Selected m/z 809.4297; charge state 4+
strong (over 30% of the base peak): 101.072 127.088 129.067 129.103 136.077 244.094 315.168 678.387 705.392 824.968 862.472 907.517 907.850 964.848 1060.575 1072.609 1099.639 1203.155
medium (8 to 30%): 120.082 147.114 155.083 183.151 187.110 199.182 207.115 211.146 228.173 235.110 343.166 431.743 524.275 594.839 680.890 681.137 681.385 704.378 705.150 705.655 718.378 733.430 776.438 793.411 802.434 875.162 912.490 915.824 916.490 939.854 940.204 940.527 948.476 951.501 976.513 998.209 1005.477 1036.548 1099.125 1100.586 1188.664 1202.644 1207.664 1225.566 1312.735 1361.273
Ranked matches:
1. GADVFNNLPNKLESYDAVVKPAVDPYTAVK | 0.90
PTMs: none
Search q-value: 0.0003
Protein: VacJ family lipoprotein (C3Y92_11070, A0A4P6HM92)
Protein positions: 270-299
Residues the ladder does not order: G1-A2, N6-L8, P9-L12, E13-V19, P21-V23, P25-V29
Interpreted peaks:
129.103 y1-H2O
1060.575 y10
136.077 imm Y
244.094 b3
678.387 y6
964.848 y26³⁺
1203.155 y22²⁺ isotope
101.072 a2
315.168 a4
129.067 b2
120.082 imm F
1188.664 y11
1202.644 y22²⁺
915.824 y25³⁺
228.173 y2-H2O
976.513 y18²⁺
147.114 y1
793.411 y7
343.166 b4
594.839 y11²⁺

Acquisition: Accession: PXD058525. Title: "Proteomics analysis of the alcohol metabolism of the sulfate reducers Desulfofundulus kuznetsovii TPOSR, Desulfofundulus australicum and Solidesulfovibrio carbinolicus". Conditions of this sample: material: cells; genotype: wild type; treatment: electron donor: methanol; dose: 20 mM; medium: sulfate basal medium with cobalt and vitamin B12; time: mid-exponential phase. Peptides were generated by digestion with trypsin. Spectra were acquired by HCD fragmentation; the instrument was Orbitrap Exploris 480.